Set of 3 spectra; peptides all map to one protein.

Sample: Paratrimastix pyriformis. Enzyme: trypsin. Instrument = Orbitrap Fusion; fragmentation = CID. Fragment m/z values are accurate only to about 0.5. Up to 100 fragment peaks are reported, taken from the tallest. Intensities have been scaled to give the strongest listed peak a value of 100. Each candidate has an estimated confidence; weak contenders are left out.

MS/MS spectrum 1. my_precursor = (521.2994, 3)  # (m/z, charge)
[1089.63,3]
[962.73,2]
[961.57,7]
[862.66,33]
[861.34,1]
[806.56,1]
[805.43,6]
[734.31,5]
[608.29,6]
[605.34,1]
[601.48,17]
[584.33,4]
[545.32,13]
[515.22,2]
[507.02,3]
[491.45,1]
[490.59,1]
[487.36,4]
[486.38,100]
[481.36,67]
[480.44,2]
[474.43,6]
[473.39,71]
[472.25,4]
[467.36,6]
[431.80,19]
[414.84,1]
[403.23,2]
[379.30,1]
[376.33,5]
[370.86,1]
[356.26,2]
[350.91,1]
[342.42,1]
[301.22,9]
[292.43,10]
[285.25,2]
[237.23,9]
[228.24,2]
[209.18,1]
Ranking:
1. (tmt)-MMLEAGVQPK(tmt), 0.99
Fragment annotation: 473.39 y2, 481.36 b7++, 862.66 b6, 431.80 b6++, 601.48 y3, 545.32 b8++, 292.43 y3-H2O++, 237.23 y2++, 301.22 y3++, 961.57 b7, 474.43 y2 isotope, 805.43 b5, 376.33 y1, 734.31 b4, 584.33 y3-NH3, 472.25 b7-H2O++, 1089.63 b8, 403.23 b5++, 962.73 b7 isotope, 806.56 b5 isotope

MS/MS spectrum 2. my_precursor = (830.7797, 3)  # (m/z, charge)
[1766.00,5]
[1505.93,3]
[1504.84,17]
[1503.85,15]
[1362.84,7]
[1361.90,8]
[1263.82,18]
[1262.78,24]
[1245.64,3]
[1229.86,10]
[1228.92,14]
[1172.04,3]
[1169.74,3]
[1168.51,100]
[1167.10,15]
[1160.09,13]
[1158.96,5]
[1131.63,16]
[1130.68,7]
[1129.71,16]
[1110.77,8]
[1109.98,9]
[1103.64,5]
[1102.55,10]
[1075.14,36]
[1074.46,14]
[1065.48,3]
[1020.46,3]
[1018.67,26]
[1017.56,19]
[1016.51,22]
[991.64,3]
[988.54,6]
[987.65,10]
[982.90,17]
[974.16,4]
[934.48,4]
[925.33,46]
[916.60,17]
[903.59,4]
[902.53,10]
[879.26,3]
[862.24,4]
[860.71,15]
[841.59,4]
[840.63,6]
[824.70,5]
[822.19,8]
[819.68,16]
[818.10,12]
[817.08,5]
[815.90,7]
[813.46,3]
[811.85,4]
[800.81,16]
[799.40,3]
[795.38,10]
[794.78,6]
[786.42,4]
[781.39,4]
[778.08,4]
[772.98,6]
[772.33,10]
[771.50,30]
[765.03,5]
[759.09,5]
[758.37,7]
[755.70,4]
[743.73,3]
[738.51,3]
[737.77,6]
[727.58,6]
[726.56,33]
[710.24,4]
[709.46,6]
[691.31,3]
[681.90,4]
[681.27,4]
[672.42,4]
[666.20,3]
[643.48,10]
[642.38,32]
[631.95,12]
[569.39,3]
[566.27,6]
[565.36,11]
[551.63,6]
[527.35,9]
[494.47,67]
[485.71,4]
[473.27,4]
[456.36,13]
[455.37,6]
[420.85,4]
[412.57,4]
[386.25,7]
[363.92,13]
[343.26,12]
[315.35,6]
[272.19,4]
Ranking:
1. (tmt)-LLADEMNLVC(cam)DFNPK(tmt)PR, 0.99
Fragment annotation: 494.47 y6++, 925.33 y13++, 726.56 y4, 642.38 b4, 771.50 b5, 1262.78 y8, 1016.51 b7, 1263.82 y8 isotope, 1504.84 b11 isotope, 982.90 y14++, 1129.71 b8, 1503.85 b11, 860.71 y12++, 1074.46 y16++, 456.36 b2, 363.92 y4++, 343.26 b1, 631.95 y8++, 565.36 b8++, 902.53 b6, 795.38 y11++, 1102.55 y7, 987.65 y6, 772.33 b5 isotope, 643.48 b4 isotope, 527.35 b3, 1109.98 b15++, 1361.90 y9, 1130.68 b8 isotope, 1362.84 y9 isotope, 840.63 y5, 988.54 y6 isotope, 727.58 y4 isotope, 1103.64 y7 isotope, 841.59 y5 isotope, 420.85 y5++, 903.59 b6 isotope, 272.19 y2

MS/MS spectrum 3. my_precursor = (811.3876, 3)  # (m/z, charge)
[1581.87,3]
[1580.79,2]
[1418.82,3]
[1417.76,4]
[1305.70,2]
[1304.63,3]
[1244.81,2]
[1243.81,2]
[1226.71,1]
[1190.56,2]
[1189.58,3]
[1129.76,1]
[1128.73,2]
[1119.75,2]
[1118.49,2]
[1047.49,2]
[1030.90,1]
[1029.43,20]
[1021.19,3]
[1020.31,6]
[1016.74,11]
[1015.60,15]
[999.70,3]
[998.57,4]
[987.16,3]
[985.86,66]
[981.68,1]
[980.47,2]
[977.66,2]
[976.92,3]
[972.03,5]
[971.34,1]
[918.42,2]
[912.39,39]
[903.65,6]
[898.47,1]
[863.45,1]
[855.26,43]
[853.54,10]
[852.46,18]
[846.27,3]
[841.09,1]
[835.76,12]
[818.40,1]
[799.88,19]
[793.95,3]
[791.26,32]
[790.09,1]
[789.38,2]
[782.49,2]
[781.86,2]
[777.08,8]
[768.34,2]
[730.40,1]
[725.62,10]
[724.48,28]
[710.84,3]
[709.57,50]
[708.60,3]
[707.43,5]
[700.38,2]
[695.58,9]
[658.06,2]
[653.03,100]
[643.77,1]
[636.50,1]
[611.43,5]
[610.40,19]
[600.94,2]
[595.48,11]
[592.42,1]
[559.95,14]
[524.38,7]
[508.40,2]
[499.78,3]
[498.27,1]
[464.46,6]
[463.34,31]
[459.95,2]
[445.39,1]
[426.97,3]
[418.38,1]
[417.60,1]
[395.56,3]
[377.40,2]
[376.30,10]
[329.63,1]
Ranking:
1. (tmt)-MHC(cam)MEEAADLYQNFSK(tmt), 0.99
Fragment annotation: 653.03 b9++, 985.86 b14++, 709.57 b10++, 855.26 b12++, 912.39 b13++, 791.26 b11++, 463.34 y2, 724.48 y4, 1029.43 b6-H2O or b15++, 610.40 y3, 852.46 y5, 1015.60 y6, 559.95 b7++, 595.48 b8++, 1016.74 y6 isotope, 853.54 y5 isotope, 376.30 y1, 725.62 y4 isotope, 524.38 b6++, 464.46 y2 isotope, 611.43 y3 isotope, 707.43 y4-NH3, 998.57 y6-NH3, 1417.76 b10, 1304.63 b9, 1418.82 b10 isotope, 426.97 y5++, 1189.58 b8, 1581.87 b11 isotope, 999.70 y6-NH3 isotope, 1128.73 y7, 508.40 y6++, 1305.70 b9 isotope, 781.86 b11-H2O++, 1243.81 y8, 658.06 y9++, 1580.79 b11, 377.40 y1 isotope, 1244.81 y8 isotope, 1190.56 b8 isotope, 1129.76 y7 isotope

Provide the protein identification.
Glutamine synthetase (PAPYR_6825, A0ABQ8UJ02).

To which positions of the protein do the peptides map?
MHCMEEAADLYQNFSK (40-55), MMLEAGVQPK (173-182), LLADEMNLVCDFNPKPR (218-234).

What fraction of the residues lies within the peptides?
The sequence coverage is 43 of 435 residues, equal to 10%.